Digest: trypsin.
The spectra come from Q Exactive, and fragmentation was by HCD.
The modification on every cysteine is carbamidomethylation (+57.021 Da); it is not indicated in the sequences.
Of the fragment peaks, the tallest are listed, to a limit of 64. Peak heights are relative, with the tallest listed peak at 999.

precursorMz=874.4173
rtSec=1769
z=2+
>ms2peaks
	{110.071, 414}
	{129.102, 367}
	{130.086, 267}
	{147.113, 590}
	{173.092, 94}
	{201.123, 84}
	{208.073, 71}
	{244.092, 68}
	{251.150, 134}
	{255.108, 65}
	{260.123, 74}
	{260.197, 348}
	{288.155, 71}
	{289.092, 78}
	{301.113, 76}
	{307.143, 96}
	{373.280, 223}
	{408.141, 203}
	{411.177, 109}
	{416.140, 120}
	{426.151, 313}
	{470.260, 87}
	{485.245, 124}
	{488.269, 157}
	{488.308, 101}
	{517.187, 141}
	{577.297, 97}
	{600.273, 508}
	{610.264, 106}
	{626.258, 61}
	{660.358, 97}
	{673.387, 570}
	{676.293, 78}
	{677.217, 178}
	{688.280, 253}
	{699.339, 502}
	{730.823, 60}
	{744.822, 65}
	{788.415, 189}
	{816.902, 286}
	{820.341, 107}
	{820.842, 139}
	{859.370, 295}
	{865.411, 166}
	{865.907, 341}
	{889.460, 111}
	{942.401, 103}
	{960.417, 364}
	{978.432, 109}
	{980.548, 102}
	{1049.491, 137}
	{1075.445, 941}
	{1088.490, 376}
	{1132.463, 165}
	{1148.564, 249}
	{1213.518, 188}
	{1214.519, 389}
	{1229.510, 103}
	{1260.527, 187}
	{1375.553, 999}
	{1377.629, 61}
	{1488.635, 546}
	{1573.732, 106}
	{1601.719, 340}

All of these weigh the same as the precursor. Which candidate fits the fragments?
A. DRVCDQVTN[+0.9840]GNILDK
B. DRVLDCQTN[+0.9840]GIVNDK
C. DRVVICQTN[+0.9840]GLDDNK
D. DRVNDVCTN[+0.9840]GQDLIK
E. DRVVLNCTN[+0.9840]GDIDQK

Answer: D
b and y ions that find a matching peak: 6 for A, 4 for B, 4 for C, 24 for D and 4 for E.

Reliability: 99%
Assigned peaks:
m/z 1375.553: b12
m/z 1075.445: b9
m/z 147.113: y1
m/z 673.387: y6
m/z 1488.635: b13
m/z 600.273: b5
m/z 699.339: b6
m/z 129.102: y1-H2O
m/z 960.417: b8
m/z 260.197: y2
m/z 865.907: prec-NH3++
m/z 1601.719: b14
m/z 859.370: b7
m/z 816.902: y14++
m/z 130.086: y1-NH3
m/z 688.280: b12++
m/z 1148.564: y10
m/z 373.280: y3
m/z 788.415: y7
m/z 1260.527: b11
m/z 865.411: prec-H2O++
m/z 1132.463: b10
m/z 1049.491: y9
m/z 485.245: b4
m/z 416.140: internal-N[+0.9840]GQD
m/z 889.460: y8
m/z 1573.732: a14
m/z 942.401: b8-H2O
m/z 488.308: y4
m/z 470.260: internal-QDLI
m/z 301.113: internal-N[+0.9840]GQ
m/z 244.092: internal-QD
m/z 744.822: b13++
m/z 255.108: b2-NH3
m/z 1377.629: y12